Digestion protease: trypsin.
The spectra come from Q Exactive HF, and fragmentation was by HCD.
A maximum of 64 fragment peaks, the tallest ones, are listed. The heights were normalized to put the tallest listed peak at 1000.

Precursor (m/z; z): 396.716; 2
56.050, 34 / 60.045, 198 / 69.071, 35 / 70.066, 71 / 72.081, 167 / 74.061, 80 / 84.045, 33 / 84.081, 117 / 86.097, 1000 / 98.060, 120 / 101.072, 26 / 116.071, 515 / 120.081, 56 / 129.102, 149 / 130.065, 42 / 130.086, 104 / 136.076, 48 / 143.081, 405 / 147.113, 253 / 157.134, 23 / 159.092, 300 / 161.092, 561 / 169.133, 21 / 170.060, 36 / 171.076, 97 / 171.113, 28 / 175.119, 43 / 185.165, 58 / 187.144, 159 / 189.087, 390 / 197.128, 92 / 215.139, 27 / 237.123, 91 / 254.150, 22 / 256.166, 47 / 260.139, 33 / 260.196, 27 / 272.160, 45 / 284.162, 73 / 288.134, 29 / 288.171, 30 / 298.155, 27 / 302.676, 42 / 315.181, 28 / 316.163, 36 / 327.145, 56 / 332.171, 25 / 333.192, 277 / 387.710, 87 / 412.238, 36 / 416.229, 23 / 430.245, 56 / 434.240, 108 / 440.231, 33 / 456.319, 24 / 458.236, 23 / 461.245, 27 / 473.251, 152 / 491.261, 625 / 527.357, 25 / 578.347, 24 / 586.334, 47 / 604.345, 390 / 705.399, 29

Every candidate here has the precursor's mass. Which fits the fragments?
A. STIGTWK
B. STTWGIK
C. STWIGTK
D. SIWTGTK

Chosen: A (STIGTWK). Number of matched b and y ions: 8 for A, 6 for B, 5 for C and 2 for D.

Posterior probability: 99%
Matched peaks: y1 147.113; y2 333.192; y3 434.240; y4 491.261; y5 604.345; y5++ 302.676; y6 705.399; b2 189.087; y1-H2O 129.102; y1-NH3 130.086; y2-H2O 315.181; y2-NH3 316.163; y3-H2O 416.229; y4-H2O 473.251; y5-H2O 586.334; b2-H2O 171.076; b3-H2O 284.162; a1 60.045; a2 161.092; precursor-H2O++ 387.710; int IG 171.113; int TI-CO 187.144; int TI-H2O 197.128; int TI 215.139; int TIG-H2O 254.150; int TW-CO 260.139; int TIG 272.160; int TW 288.134; int IGTW 458.236; immonium T 74.061; immonium K-NH3 84.081; immonium L/I 86.097; immonium W 159.092